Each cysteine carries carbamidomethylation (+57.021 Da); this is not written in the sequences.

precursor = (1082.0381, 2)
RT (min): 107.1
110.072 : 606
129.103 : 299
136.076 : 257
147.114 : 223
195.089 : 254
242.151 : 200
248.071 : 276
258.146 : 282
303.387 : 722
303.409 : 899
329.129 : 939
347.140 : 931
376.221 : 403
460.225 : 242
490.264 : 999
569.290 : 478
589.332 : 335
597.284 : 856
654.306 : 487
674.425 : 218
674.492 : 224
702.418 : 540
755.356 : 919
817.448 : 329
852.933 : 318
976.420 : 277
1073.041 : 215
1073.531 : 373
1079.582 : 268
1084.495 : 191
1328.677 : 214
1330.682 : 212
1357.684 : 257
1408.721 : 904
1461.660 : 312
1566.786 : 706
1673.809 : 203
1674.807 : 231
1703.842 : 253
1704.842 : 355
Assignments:
ion	m/z
y1 +K	147.11
y3 +TQ	376.22
y4 +N	490.26
y5 +V	589.33
y6 +L	702.42
y7 +D	817.45
y9 +YV	1079.58
y12 +PTM	1408.72
y14 +GT	1566.79
y15 +H	1703.84
b2 +CS	248.07
b3 +V	347.14
b4 +I	460.23
b5 +H	597.28
b6 +G	654.31
b7 +T	755.36
b10 +PTM	1084.50
b13 +YVD	1461.66
b15 +LV	1673.81
y1-H2O	129.10
y2-NH3	258.15
b3-H2O	329.13
a5	569.29
precursor-H2O 2+	1073.04
precursor-NH3 2+	1073.53
int. HG	195.09
imm. H	110.07
imm. Y	136.08
b15 iso1	1674.81
y15 iso1	1704.84
Candidates:
  CSVIHGTPTMYVDLVNTQK	99%
PTMs: only the fixed ones; Molecular formula: C93H151N25O30S2; Calculated monoisotopic mass: 2162.0500 Da; Error: +5.4 ppm; Protein: Medium-chain acyl-CoA ligase ACSF2, mitochondrial (Acsf2, Q9VMR6); Position in protein: 320-338; Order not shown by the fragments: C1-S2, P8-M10, Y11-V12, T17-Q18

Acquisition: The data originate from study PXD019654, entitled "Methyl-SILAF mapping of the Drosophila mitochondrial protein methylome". Species sampled: Drosophila melanogaster. The digest was prepared with trypsin. Frag. method: HCD.